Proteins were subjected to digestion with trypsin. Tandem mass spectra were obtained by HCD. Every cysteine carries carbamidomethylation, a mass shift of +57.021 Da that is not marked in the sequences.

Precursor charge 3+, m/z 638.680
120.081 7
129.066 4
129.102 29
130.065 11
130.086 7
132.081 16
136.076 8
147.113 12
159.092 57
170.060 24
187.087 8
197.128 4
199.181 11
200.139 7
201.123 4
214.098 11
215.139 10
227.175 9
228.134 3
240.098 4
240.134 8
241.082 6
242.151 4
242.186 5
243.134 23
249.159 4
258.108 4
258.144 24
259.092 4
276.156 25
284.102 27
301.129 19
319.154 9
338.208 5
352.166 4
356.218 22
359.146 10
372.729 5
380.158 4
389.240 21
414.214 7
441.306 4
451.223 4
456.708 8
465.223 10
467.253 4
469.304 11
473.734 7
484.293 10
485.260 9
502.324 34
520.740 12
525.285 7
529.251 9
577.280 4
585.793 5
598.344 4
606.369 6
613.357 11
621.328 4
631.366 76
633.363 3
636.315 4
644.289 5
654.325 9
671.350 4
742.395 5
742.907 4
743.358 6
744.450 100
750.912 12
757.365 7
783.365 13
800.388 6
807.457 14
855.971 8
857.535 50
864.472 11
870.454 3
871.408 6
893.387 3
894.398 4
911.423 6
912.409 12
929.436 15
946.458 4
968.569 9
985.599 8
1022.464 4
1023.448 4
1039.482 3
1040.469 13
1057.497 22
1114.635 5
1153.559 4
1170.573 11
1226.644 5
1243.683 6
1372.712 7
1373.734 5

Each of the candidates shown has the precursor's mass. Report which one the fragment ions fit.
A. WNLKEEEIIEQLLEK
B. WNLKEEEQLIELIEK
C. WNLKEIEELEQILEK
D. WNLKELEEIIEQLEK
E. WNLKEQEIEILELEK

B; WNLKEEEQLIELIEK. The b and y ion matches total 17 for A, 25 for B, 12 for C, 11 for D and 16 for E.

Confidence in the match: firm
Fragment matches:
147.113,y1
276.156,y2
389.240,y3
502.324,y4
631.366,y5
744.450,y6
372.729,y6++
857.535,y7
985.599,y8
1114.635,y9
1243.683,y10
1372.712,y11
750.912,y12++
807.457,y13++
864.472,y14++
301.129,b2
414.214,b3
671.350,b5
800.388,b6
929.436,b7
465.223,b7++
1057.497,b8
529.251,b8++
1170.573,b9
585.793,b9++
129.102,y1-H2O
130.086,y1-NH3
258.144,y2-H2O
613.357,y5-H2O
968.569,y8-NH3
484.293,y8-H2O++
1226.644,y10-NH3
742.395,y12-NH3++
284.102,b2-NH3
525.285,b4-NH3
654.325,b5-NH3
783.365,b6-NH3
911.423,b7-H2O
912.409,b7-NH3
456.708,b7-NH3++
1039.482,b8-H2O
1040.469,b8-NH3
520.740,b8-NH3++
1153.559,b9-NH3
577.280,b9-NH3++
199.181,LI-CO internal
200.139,NL-CO internal
215.139,IE-CO internal
227.175,LI internal
228.134,NL internal
240.098,EQ-H2O internal
241.082,EE-H2O internal
242.151,QL internal
242.186,LK internal
243.134,IE internal
258.108,EQ internal
259.092,EE internal
338.208,LIE-H2O internal
356.218,LIE internal
469.304,LIEL internal
485.260,ELIE internal
159.092,imm. W